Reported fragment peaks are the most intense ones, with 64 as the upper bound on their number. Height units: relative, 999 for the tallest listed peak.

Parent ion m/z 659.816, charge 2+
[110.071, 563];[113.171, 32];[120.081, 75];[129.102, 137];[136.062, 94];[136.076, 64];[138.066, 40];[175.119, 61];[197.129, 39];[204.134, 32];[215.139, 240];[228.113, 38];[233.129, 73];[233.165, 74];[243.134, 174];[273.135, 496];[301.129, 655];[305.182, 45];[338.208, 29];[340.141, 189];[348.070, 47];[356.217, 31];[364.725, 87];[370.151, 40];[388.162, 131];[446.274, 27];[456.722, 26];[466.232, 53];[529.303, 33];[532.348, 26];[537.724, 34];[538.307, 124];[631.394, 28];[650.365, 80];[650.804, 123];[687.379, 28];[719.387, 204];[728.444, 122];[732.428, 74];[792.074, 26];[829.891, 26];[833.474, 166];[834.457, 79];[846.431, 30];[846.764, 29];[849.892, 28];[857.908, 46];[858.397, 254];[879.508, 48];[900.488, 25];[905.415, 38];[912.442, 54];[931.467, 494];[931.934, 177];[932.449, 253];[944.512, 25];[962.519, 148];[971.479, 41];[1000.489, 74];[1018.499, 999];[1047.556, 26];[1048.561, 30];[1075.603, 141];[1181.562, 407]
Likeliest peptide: HYSPDTNCRIL
Confidence in the match: 99%
Next best: none close
Modifications: none
Formula: C56H87N17O18S
Bond coverage: 5 of 10
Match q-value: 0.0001
Protein match: site-specific DNA-methyltransferase (adenine-specific) (Amuc_1521, B2ULF5)
Protein positions: 622-632
Species: Akkermansia muciniphila
Measured neutral mass: 1317.617 Da
Residues the ladder does not order: P4-D5, T6-R9
Interpreted peaks:
719.387	y6
931.467	y8
466.232	y8^2
1018.499	y9
1181.562	y10
301.129	b2
388.162	b3
537.724	b9^2
1000.489	y9-18
370.151	b3-18
273.135	a2
650.804	parent-18^2
110.071	imm. H
136.076	imm. Y
Probable co-eluting peptide: EILETAEKVTGK, 2+, precursor 659.37. Ions: y2 204.134, b2 243.134, y3 305.182, b3 356.217, y5 532.348, y7 732.428, y8 833.474, y9 962.519, y10 1075.603

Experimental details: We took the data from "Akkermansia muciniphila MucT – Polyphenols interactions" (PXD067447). Sample from Akkermansia muciniphila ATCC BAA-835. Conditions of this sample: strain: MucT (ATCC BAA-835); material: cells; medium: basal medium; treatment: vehicle control; time: 21 h. The protease used was trypsin. Fragmentation was carried out by HCD, with Orbitrap Exploris 480 as the instrument.